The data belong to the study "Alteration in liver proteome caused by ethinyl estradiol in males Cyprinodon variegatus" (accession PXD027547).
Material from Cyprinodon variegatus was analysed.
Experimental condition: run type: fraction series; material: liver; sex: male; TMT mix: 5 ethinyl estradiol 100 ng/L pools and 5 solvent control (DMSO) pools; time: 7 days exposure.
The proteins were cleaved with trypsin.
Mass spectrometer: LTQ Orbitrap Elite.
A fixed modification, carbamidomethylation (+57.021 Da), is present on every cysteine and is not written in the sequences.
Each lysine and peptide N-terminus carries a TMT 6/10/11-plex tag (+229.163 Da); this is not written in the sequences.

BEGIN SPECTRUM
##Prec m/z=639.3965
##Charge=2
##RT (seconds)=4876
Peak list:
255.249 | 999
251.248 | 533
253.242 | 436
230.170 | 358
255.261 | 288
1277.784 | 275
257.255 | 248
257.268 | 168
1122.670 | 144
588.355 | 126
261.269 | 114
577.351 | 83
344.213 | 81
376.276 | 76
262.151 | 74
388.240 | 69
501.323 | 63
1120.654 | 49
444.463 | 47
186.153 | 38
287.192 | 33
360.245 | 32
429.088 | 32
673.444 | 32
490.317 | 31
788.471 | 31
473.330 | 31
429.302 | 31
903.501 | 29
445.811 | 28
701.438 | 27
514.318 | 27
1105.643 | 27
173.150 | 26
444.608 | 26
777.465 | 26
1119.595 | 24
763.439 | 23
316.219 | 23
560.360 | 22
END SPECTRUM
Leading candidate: GTLSISNK, fairly confident
PTMs: only the fixed ones; Chemical formula: C50[13C]8H102N12[15N]2O17; Mass error: +2.2 ppm; Cleavages seen: 7 of 7; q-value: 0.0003; From protein: Apolipoprotein Bb, tandem duplicate 2 (A0A3Q2C8H7); Stretches of unproven order: none
Matched peaks: 230.170 [cleaved tag], 287.192 [b1], 360.245 [a2], 376.276 [y1], 388.240 [b2], 473.330 [a3], 490.317 [y2], 501.323 [b3], 560.360 [a4], 577.351 [y3], 588.355 [b4], 673.444 [a5], 701.438 [b5], 777.465 [y5], 788.471 [b6], 1277.784 [parent]